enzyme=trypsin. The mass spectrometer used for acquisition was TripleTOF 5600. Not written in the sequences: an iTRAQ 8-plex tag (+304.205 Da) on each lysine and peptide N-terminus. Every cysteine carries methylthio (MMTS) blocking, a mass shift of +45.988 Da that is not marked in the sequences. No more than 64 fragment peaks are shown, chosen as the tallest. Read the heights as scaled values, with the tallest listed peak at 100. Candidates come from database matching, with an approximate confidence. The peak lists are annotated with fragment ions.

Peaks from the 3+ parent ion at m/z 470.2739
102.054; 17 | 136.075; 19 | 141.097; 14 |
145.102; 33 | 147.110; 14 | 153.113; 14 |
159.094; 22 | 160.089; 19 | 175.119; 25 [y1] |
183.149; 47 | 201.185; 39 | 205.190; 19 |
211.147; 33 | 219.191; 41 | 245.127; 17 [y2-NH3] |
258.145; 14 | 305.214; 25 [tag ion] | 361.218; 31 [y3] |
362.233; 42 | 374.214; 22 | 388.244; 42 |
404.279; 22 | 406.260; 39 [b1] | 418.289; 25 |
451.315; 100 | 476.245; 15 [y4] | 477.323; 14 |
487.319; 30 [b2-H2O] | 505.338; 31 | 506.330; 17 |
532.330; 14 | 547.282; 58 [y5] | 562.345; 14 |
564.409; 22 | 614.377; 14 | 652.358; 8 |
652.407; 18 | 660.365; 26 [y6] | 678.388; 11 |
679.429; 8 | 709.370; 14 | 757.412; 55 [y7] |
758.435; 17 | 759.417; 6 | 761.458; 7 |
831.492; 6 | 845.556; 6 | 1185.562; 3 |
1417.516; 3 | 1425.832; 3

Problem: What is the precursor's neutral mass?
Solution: A neutral mass of 1407.800 Da follows from (m/z − 1.00728) × 3.

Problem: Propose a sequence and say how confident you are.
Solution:
* TVFPLADVSR [99%]

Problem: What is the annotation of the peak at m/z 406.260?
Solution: m/z 406.260 is identified as b1, representing the first residue (T), charge 1+.

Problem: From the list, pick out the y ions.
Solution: y1, y3, y4, y5, y6 and y7.